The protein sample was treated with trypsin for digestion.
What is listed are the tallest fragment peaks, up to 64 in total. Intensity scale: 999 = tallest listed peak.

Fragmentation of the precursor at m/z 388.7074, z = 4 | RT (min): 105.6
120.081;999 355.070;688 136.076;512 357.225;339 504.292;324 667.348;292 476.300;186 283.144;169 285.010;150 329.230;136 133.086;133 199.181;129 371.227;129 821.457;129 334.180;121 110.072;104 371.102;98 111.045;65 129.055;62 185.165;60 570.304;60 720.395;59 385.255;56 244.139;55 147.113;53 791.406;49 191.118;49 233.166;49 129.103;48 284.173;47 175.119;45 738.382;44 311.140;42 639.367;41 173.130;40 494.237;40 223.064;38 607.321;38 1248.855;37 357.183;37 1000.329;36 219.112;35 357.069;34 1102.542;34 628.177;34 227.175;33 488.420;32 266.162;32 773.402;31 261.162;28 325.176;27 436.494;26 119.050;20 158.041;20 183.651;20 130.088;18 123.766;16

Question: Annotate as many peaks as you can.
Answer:
imm H	110.07
imm F	120.08
y1-H2O+	129.10
y1-NH3+	130.09
imm Y	136.08
y1+	147.11
internal FA-CO	191.12
internal FA	219.11
b2+	244.14
y2-H2O+	266.16
internal FY-CO	283.14
y2+	284.17
internal FY	311.14
b5-H2O++	325.18
a3+	329.23
b5++	334.18
b3+	357.23
a4+	476.30
b4+	504.29
y5+	570.30
b5+	667.35
y7+	738.38

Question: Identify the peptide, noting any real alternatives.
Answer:
1. RSIFYFAPTNAHK [very high]

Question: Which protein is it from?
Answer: HP0268 domain-containing protein (B0X56_02555, A0A024C420, Helicobacter pylori), residues 31 to 43 (other genes whose proteins hold it: 11).

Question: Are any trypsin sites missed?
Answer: Number missed: 1, directly after R1.

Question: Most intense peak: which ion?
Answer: The ion observed at m/z 120.081 is imm F. It represents the immonium ion of phenylalanine.

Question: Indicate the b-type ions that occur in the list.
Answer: b2, b3, b4 and b5.